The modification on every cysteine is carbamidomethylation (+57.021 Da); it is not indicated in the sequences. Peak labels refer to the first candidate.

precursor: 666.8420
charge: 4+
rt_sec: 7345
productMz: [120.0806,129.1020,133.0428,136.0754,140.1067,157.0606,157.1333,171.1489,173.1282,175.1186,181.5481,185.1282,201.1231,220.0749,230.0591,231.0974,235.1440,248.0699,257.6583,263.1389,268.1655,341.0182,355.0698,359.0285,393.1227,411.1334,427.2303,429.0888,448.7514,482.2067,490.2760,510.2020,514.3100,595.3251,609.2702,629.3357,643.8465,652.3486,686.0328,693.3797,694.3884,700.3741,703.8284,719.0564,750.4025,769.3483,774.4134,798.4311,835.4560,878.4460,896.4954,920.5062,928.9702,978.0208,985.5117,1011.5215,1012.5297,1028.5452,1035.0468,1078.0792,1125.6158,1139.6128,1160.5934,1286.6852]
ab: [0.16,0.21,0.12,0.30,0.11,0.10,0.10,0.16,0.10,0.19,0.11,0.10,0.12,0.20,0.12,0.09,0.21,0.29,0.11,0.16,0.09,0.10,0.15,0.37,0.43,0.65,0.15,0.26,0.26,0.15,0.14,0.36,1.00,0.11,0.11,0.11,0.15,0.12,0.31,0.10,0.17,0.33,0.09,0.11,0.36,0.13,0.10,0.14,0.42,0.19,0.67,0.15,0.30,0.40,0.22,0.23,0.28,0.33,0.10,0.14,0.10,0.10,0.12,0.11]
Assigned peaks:
  175.1186 y1+ +R
  514.3100 y4+ +PNK
  257.6583 y4++
  629.3357 y5+ +D
  700.3741 y6+ +A
  896.4954 y8+ +PV
  448.7514 y8++
  1011.5215 y9+ +D
  1139.6128 y10+ +K
  1286.6852 y11+ +F
  643.8465 y11++
  693.3797 y12++ +V
  750.4025 y13++ +N
  835.4560 y15++ +GI
  920.5062 y17++ +GL
  978.0208 y18++ +N(deam)
  652.3486 y18+++
  1028.5452 y19++ +T
  686.0328 y19+++
  1078.0792 y20++ +V
  719.0564 y20+++
  248.0699 b2+ +CS
  411.1334 b3+ +Y
  510.2020 b4+ +V
  609.2702 b5+ +V
  798.4311 y14-NH3++
  230.0591 b2-H2O+
  393.1227 b3-H2O+
  133.0428 a1+
  220.0749 a2+
  482.2067 a4+
  173.1282 internal VT-CO
  201.1231 internal VT
  235.1440 internal YV-CO
  263.1389 internal YV
  268.1655 internal PVA
  120.0806 imm F
  136.0754 imm Y
  1012.5297 y9+ isotope
Best candidate: CSYVVTN(deam)GLGINVFKDPVADPNKR
Probability: 0.99
PTMs: deamidation on N7
Elemental formula: C117H186N32O37S
Monoisotopic mass: 2663.3377 Da
Matched intensity: 72%
Bond coverage: 17 of 23
From protein: Nicotinamide phosphoribosyltransferase (NAMPT, P43490)
Location: 401-424
Precursor neutral mass: 2663.339 Da

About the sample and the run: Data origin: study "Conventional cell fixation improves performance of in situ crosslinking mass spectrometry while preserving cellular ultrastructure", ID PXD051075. The study's record names Escherichia coli and Homo sapiens. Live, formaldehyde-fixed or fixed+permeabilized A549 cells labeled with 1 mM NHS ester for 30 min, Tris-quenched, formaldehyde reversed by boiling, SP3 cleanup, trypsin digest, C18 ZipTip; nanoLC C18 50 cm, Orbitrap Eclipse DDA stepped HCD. Sample conditions: strain: A549; material: cells; treatment: no fixation; dose: 1 mM labeling reagent; time: 30 min labeling; medium: Ham's F-12K with 10% FBS. Proteins were subjected to digestion with trypsin. Fragmentation was carried out by HCD, with Orbitrap Eclipse as the instrument.